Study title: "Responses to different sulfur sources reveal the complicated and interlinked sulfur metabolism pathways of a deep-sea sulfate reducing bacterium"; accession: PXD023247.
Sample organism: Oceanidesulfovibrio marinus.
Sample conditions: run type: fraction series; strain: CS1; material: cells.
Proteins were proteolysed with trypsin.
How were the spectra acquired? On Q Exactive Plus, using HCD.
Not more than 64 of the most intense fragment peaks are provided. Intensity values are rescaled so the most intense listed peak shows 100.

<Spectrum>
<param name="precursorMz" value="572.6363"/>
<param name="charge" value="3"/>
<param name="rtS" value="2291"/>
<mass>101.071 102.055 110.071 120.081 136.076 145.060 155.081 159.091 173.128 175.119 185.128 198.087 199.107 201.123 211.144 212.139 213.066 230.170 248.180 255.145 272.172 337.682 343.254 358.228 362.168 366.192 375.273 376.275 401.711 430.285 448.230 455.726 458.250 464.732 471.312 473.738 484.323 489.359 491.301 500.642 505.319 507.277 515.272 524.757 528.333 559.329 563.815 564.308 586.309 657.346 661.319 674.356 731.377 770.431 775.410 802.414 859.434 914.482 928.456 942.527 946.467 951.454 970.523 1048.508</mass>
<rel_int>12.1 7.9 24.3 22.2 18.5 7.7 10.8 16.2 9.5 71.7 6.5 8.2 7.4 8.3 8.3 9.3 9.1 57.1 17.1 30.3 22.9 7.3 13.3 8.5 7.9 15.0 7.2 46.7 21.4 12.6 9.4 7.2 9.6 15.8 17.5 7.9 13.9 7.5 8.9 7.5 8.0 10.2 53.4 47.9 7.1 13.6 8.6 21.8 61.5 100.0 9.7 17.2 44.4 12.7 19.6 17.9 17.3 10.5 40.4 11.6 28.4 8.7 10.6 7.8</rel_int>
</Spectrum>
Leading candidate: (tmt)-SLEN(deam)GAGSIAAGWPR
Assignment confidence: very strong
Molecular formula: C72[13C]4H119N20[15N]O24
Monoisotopic mass: 1714.8841 Da
Share of listed intensity explained: 56%
Bonds covered: 13 of 14
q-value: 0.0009
Measured neutral mass: 1714.887 Da
Order not shown by the fragments: S1-L2
Peak assignments: 102.055 is immonium E | 145.060 is GS internal | 159.091 is immonium W | 173.128 is SI-CO internal | 175.119 is y1+ | 185.128 is IA internal | 201.123 is SI internal | 230.170 is cleaved tag | 255.145 is y2-NH3+ | 272.172 is y2+ | 430.285 is b2+ | 458.250 is y3+ | 515.272 is y4+ | 559.329 is b3+ | 586.309 is y5+ | 657.346 is y6+ | 674.356 is b4+ | 731.377 is b5+ | 770.431 is y7+ | 802.414 is b6+ | 859.434 is b7+ | 914.482 is y9+ | 928.456 is b8-H2O+ | 946.467 is b8+